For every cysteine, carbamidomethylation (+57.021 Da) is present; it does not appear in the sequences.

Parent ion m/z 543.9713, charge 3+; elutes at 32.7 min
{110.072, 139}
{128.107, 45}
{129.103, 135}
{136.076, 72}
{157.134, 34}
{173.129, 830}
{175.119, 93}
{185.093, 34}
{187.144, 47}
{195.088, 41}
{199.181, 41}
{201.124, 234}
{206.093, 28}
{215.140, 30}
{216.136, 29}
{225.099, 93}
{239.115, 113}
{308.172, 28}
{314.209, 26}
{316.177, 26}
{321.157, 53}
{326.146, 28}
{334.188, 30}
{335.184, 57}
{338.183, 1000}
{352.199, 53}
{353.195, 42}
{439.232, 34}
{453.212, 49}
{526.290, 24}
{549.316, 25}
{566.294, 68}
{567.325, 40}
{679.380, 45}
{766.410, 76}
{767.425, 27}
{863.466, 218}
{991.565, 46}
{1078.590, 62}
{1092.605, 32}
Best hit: TVLTHSKPSLIDYR, 0.99
Mods: none
Formula: C73H120N20O22
Explained intensity: 88%
Bonds covered: 11 of 13
Stretches of unproven order: T1-V2, T4-H5
Peak labels: 175.12 -> y1 | 338.18 -> y2 | 453.21 -> y3 | 566.29 -> y4 | 679.38 -> y5 | 766.41 -> y6 | 863.47 -> y7 | 991.57 -> y8 | 1078.59 -> y9 | 201.12 -> b2 | 314.21 -> b3 | 321.16 -> y2-NH3 | 173.13 -> a2 | 185.09 -> int(PS) | 187.14 -> int(LT-CO) | 215.14 -> int(LT) | 216.14 -> int(SK) | 225.10 -> int(HS) | 239.12 -> int(TH) | 326.15 -> int(THS) | 334.19 -> int(LTH-H2O) | 335.18 -> int(HSK-H2O) | 352.20 -> int(LTH) | 353.20 -> int(HSK) | 439.23 -> int(LTHS) | 526.29 -> int(PSLID) | 110.07 -> imm(H) | 136.08 -> imm(Y)

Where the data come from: Sample organism: Homo sapiens. How were the ions fragmented? By HCD.